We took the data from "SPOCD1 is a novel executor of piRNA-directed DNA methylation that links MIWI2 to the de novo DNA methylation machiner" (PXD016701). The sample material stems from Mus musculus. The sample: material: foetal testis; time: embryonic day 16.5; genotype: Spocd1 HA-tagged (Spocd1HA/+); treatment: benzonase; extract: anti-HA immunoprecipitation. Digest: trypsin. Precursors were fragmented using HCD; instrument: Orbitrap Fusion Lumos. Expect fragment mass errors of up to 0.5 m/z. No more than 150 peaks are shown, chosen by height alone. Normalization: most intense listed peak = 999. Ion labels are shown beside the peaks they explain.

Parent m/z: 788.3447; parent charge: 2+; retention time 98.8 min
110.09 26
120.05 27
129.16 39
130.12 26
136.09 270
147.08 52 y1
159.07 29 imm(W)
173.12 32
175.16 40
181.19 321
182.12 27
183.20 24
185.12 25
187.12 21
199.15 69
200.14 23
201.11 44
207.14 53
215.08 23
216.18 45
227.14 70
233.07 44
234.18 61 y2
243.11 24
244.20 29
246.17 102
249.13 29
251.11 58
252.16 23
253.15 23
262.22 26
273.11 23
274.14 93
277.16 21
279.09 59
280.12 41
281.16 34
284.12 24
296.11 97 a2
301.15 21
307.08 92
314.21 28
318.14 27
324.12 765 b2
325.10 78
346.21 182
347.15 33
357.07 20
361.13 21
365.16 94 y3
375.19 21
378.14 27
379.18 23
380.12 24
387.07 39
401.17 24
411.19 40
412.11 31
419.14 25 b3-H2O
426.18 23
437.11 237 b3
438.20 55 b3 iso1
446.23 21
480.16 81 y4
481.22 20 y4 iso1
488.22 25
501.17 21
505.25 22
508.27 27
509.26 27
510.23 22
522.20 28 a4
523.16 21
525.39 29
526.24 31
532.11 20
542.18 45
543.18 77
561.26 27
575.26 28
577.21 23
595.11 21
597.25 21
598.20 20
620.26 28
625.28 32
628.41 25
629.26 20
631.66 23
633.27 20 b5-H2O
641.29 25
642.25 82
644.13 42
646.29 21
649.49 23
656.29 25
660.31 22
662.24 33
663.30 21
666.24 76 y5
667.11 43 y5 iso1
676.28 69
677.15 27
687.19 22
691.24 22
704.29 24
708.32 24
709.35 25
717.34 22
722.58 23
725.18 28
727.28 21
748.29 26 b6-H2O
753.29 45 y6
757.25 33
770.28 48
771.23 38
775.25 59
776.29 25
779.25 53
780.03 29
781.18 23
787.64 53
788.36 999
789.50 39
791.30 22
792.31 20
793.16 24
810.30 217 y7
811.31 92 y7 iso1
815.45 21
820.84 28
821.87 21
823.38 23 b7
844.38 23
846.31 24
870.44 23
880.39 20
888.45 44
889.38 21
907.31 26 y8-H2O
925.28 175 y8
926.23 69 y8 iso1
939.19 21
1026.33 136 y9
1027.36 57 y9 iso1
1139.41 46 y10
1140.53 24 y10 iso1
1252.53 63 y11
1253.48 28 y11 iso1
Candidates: {"YC(cam)ILTDGSWDMSK": "firm"}
Modifications: carbamidomethylation on C2
Formula: C68H102N16O23S2
Calculated mass: 1574.6745 Da
Mass error: +0.2 ppm
Observed mass: 1574.675 Da